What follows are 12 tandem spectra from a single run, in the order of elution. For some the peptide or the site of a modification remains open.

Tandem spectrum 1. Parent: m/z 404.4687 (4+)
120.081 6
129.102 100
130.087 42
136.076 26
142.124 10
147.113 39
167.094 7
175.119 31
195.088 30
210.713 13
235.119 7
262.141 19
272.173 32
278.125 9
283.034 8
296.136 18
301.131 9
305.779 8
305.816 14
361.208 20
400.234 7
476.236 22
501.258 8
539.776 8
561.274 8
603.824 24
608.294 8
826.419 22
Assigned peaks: 175.119 y1 +R, 539.776 b10++, 603.824 b11++ +K, 561.274 y10-H2O++, 120.081 imm(F)
Candidate peptides: {"KVTFSLDTADKFSR": "tentative, 60%"}
Observed mass: 1613.846 Da

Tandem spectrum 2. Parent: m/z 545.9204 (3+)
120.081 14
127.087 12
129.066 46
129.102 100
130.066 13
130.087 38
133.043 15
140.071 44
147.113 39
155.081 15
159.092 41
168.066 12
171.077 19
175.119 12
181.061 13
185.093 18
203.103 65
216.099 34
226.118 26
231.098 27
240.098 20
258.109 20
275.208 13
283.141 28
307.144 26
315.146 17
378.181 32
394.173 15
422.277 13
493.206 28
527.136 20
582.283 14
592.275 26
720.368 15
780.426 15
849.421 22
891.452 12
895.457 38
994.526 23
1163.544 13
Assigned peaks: 147.113 y1 +K, 307.144 y2 +C[Carbamidomethyl], 378.181 y3 +A, 493.206 y4 +D, 592.275 y5 +V, 720.368 y6 +K, 849.421 y7 +E, 1163.544 y9 +WQ, 582.283 y9++, 216.099 b2 +TN, 129.102 y1-H2O, 130.087 y1-NH3, 133.043 imm(C(cam)), 159.092 imm(W)
Candidate peptides: {"TNEQWQEKVDAC[Carbamidomethyl]K": "confident, 99%"}
Modifications: carbamidomethylation on C12
Observed mass: 1634.739 Da
Order taken from the database: T1-N2, E3-Q4, W5-Q6
Apparently also in the isolation window: TEQGPQVDETQFKK, 3+, precursor 545.61. Ions: 231.098 b2, 275.208 y2, 422.277 y3, 780.426 y6, 895.457 y7, 994.526 y8

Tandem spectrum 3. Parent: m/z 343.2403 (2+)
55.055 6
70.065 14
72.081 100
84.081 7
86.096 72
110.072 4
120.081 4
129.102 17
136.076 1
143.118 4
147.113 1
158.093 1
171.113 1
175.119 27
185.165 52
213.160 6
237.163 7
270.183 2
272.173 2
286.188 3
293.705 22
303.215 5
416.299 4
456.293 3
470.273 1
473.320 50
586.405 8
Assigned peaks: nothing assigned
Candidate peptides: no reliable match
Observed mass: 684.466 Da

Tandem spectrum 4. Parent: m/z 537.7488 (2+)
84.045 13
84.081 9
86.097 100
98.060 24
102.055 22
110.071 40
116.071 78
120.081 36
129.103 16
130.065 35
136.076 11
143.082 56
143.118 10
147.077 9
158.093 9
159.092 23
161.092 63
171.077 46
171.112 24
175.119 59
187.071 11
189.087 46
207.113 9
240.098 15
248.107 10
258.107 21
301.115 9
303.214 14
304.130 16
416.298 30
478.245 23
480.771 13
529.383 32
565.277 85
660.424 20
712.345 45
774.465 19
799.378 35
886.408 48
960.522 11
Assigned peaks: nothing assigned
Candidate peptides: unidentified
Observed mass: 1073.483 Da

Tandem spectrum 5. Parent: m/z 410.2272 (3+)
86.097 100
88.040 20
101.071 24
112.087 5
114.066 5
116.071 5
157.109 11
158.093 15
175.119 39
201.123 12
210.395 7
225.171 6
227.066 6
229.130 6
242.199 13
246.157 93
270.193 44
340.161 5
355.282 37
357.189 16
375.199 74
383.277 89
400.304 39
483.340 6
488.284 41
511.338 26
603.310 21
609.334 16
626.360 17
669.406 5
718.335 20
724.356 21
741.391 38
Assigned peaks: 175.119 y1 +R, 246.157 y2 +A, 375.199 y3 +E, 488.284 y4 +L, 603.310 y5 +D, 718.335 y6 +D, 270.193 b2 +RL, 383.277 b3 +L, 511.338 b4 +Q, 626.360 b5 +D, 741.391 b6 +D, 157.109 y1-H2O, 158.093 y1-NH3, 229.130 y2-NH3, 357.189 y3-H2O, 609.334 b5-NH3, 242.199 a2, 355.282 a3, 483.340 a4, 86.097 imm(L/I), 88.040 imm(D), 101.071 imm(Q), 112.087 imm(R-NH3)
Candidate peptides: {"RLLQDDLEAR": "confident, 99%"}
Modifications: none
Observed mass: 1227.660 Da
Order taken from the database: R1-L2

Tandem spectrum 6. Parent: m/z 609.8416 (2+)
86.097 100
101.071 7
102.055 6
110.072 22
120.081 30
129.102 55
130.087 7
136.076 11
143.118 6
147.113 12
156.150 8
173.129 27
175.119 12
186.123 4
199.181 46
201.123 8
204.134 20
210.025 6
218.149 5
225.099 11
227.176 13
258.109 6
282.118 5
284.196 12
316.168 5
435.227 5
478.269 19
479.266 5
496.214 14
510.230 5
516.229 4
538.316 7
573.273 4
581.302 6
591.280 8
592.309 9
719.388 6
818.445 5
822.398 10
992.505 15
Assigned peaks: 147.113 y1 +K, 218.149 y2 +A, 478.269 y4 +PY, 592.309 y5 +N, 822.398 y7 +TE, 992.505 y9 +GL, 227.176 b2 +LL, 284.196 b3 +G, 129.102 y1-H2O, 130.087 y1-NH3, 201.123 y2-NH3, 199.181 a2, 86.097 imm(L/I), 102.055 imm(E), 136.076 imm(Y)
Candidate peptides: {"LLGLTENPYAK": "confident, 99%"}
Modifications: none
Observed mass: 1217.669 Da
Order taken from the database: T5-E6, P8-Y9

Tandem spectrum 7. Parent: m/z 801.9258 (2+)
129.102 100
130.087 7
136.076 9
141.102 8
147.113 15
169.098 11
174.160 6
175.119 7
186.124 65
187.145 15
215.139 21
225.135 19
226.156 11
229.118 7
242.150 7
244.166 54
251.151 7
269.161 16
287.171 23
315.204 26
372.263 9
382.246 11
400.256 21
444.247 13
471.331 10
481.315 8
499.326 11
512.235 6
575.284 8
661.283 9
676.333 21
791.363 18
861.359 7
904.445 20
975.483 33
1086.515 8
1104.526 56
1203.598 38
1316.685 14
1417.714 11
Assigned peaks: 147.113 y1 +K, 244.166 y2 +P, 315.204 y3 +A, 444.247 y4 +E, 575.284 y5 +M, 676.333 y6 +T, 791.363 y7 +D, 904.445 y8 +L, 975.483 y9 +A, 1104.526 y10 +E, 1203.598 y11 +V, 1316.685 y12 +L, 1417.714 y13 +T, 186.124 b2 +GK, 287.171 b3 +T, 400.256 b4 +L, 499.326 b5 +V, 129.102 y1-H2O, 130.087 y1-NH3, 226.156 y2-H2O, 1086.515 y10-H2O, 169.098 b2-NH3, 269.161 b3-H2O, 382.246 b4-H2O, 481.315 b5-H2O, 372.263 a4, 471.331 a5, 187.145 int. TL-CO, 215.139 int. TL, 229.118 int. VE
Candidate peptides: {"GKTLVEALDTMEAPK": "confident, 99%"}
Modifications: none
Observed mass: 1601.837 Da
Order taken from the database: G1-K2

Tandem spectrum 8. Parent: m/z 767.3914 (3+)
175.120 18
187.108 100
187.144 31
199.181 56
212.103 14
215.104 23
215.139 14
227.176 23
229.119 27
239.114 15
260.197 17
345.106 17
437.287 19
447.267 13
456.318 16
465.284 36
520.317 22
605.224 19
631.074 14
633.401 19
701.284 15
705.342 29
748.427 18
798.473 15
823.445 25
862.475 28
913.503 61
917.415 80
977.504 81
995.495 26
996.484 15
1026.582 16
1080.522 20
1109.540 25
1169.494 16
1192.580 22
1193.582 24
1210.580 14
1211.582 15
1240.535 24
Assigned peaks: nothing assigned
Candidate peptides: unknown
Observed mass: 2299.152 Da

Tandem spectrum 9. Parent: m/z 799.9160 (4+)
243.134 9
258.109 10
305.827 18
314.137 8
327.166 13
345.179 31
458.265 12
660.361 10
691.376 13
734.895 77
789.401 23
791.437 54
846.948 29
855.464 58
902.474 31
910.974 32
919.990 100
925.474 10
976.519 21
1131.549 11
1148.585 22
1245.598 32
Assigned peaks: nothing assigned
Candidate peptides: not identified
Observed mass: 3195.635 Da

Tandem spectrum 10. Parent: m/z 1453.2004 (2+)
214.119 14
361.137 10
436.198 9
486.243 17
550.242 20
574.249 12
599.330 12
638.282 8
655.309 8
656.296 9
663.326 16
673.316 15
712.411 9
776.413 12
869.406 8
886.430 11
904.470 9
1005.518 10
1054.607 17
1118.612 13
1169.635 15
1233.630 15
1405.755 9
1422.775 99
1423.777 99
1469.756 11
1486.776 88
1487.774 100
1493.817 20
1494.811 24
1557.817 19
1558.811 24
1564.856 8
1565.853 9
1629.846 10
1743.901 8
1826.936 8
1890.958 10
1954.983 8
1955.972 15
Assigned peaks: nothing assigned
Candidate peptides: unknown
Observed mass: 2904.386 Da

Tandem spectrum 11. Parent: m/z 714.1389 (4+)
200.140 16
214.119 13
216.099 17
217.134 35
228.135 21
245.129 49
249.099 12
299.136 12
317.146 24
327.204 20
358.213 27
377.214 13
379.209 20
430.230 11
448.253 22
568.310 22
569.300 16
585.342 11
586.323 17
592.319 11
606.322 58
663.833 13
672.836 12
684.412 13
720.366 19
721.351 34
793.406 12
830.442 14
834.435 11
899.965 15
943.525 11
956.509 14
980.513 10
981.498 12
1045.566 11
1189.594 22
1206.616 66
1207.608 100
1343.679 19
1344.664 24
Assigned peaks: 377.214 y3 +TTR, 448.253 y4 +A, 606.322 y6 +GT, 720.366 y7 +N, 980.513 y9 +FL, 1206.616 y11 +PE, 1343.679 y12 +H, 586.323 b6, 830.442 b8 +PF, 943.525 b9 +I, 1189.594 y11-NH3, 663.833 y12-NH3++, 568.310 b6-H2O, 569.300 b6-NH3, 299.136 int. TTN-H2O, 317.146 int. TTN, 327.204 int. LNV, 358.213 int. IPF, 379.209 int. LQH, 430.230 int. TTNI, 585.342 int. PFILN, 684.412 int. PFILNV
Candidate peptides: {"GVTTNIPFILNVLQHPEFLNGTATTR": "fairly confident, 90%"}
Modifications: none
Observed mass: 2852.526 Da
Order taken from the database: G1-I6, P7-F8, L10-Q14, P16-E17, F18-L19, G21-T22, T24-R26

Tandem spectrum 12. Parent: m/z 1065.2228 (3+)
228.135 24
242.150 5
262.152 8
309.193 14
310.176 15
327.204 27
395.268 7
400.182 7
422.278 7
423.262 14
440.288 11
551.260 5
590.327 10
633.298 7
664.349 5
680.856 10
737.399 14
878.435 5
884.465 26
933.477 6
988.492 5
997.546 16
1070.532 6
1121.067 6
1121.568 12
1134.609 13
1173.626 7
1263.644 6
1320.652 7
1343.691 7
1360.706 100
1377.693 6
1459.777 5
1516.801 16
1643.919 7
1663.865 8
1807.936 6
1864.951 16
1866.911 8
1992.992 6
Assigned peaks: nothing assigned
Candidate peptides: none found
Observed mass: 3192.647 Da
Part of the spectrum fits: QVVLLGNDITFQGGSFGVPEHLFFTQVSR, 3+, precursor 1064.89. Ions: 228.135 b2, 262.152 y2, 327.204 b3, 440.288 b4, 590.327 y5, 737.399 y6, 884.465 y7, 997.546 y8, 1134.609 y9, 1263.644 y10, 1360.706 y11, 1459.777 y12, 1663.865 y14, 1992.992 y18

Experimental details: The biological source of the sample is Toxoplasma gondii RH. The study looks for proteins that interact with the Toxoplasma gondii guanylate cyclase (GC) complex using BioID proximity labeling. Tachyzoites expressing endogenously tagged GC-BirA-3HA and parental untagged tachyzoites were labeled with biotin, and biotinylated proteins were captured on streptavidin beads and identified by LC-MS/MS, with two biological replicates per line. Recorded for this sample: strain: RH; material: tachyzoites (purified from human foreskin fibroblasts); treatment: biotin 160 µM; time: 18 h; medium: D10 medium on human foreskin fibroblasts; extract: streptavidin pull-down of biotinylated proteins, on-bead trypsin digest. Protease used: trypsin. Source instrument: Q Exactive.